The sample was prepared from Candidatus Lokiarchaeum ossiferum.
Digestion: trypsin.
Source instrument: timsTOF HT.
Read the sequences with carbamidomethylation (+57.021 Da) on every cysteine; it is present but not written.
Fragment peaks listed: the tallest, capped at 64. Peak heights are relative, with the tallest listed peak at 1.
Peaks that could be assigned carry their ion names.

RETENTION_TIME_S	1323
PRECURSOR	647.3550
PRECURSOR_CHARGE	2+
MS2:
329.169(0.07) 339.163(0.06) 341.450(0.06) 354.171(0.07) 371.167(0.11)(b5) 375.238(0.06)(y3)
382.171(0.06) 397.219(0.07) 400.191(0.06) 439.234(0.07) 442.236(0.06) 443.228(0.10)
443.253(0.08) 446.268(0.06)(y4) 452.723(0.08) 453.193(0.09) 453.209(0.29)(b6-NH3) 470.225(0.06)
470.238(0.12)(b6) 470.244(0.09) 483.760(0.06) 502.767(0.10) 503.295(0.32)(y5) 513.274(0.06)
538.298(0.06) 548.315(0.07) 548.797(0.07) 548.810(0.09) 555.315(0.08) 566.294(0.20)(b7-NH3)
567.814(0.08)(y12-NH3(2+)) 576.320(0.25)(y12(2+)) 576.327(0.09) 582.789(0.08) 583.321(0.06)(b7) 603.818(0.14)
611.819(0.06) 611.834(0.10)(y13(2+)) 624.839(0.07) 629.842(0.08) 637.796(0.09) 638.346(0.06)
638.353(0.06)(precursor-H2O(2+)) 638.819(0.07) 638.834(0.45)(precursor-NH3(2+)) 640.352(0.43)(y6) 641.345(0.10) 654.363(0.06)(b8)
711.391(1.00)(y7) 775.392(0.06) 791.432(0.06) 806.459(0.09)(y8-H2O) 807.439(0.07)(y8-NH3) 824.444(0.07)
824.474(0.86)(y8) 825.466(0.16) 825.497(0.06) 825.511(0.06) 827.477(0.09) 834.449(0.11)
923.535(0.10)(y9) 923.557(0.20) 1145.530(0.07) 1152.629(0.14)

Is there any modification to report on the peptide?
No, none to report.

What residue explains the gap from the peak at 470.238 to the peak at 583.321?
The spacing comes out at 113.083. That corresponds to leucine or isoleucine (L/I), residue mass 113.084.

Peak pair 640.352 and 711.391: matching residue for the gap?
A residue mass of 71.037, that of alanine (A), matches the observed gap of 71.039.

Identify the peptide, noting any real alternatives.
AAGGNVIAHGATVR
Estimated probability: 99%